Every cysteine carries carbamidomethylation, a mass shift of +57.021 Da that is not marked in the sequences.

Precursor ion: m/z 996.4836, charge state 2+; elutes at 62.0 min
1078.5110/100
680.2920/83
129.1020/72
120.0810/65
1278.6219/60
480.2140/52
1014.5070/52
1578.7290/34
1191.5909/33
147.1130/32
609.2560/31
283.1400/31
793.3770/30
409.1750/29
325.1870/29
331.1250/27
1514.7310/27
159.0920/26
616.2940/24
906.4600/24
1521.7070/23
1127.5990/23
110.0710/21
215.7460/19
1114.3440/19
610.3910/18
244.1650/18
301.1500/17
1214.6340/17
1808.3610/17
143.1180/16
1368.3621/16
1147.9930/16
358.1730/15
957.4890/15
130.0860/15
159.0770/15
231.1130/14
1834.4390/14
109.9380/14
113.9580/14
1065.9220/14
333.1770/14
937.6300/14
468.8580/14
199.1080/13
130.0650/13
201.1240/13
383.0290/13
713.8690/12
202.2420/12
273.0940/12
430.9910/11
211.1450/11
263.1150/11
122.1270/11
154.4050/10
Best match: AAISAGDQSIGDLIAEAM(+15.99)DK [0.99]
PTMs: oxidation on M18
Calculated monoisotopic mass: 1990.9517 Da
Mass error: +0.5 ppm
Observed mass: 1990.953 Da
Peptide ends: one end was not made by the enzyme
Residues whose order the peaks leave open: A1-A5, D7-Q8, G11-D12, M18-D19
Identified fragments:
1078.5110/100 "y10"
680.2920/83 "y6"
129.1020/72 "y1-H2O"
120.0810/65 "?"
1278.6219/60 "y12"
480.2140/52 "y4"
1014.5070/52 "y10-CH4SO"
1578.7290/34 "y15"
1191.5909/33 "y11"
147.1130/32 "y1"
609.2560/31 "y5"
283.1400/31 "?"
793.3770/30 "y7"
409.1750/29 "y3"
325.1870/29 "b4-H2O"
331.1250/27 "int DQS"
1514.7310/27 "y15-CH4SO"
159.0920/26 "?"
616.2940/24 "y6-CH4SO"
906.4600/24 "y8"
1521.7070/23 "y14"
1127.5990/23 "y11-CH4SO"
110.0710/21 "?"
215.7460/19 "?"
1114.3440/19 "?"
610.3910/18 "?"
244.1650/18 "?"
301.1500/17 "?"
1214.6340/17 "y12-CH4SO"
1808.3610/17 "?"
143.1180/16 "?"
1368.3621/16 "?"
1147.9930/16 "?"
358.1730/15 "?"
957.4890/15 "y9-CH4SO"
130.0860/15 "y1-NH3"
159.0770/15 "int SA"
231.1130/14 "?"
1834.4390/14 "?"
109.9380/14 "?"
113.9580/14 "?"
1065.9220/14 "?"
333.1770/14 "?"
937.6300/14 "?"
468.8580/14 "?"
199.1080/13 "?"
130.0650/13 "?"
201.1240/13 "int IS"
383.0290/13 "?"
713.8690/12 "?"
202.2420/12 "?"
273.0940/12 "?"
430.9910/11 "?"
211.1450/11 "?"
263.1150/11 "?"
122.1270/11 "?"
154.4050/10 "?"

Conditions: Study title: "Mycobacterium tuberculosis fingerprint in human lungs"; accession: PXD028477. The study's record names Homo sapiens and Mycobacterium tuberculosis H37Rv. Sample conditions: material: exhaled breath condensate; extract: total protein, trypsin digest. The digesting enzyme was trypsin. MS/MS acquired on Q Exactive HF-X.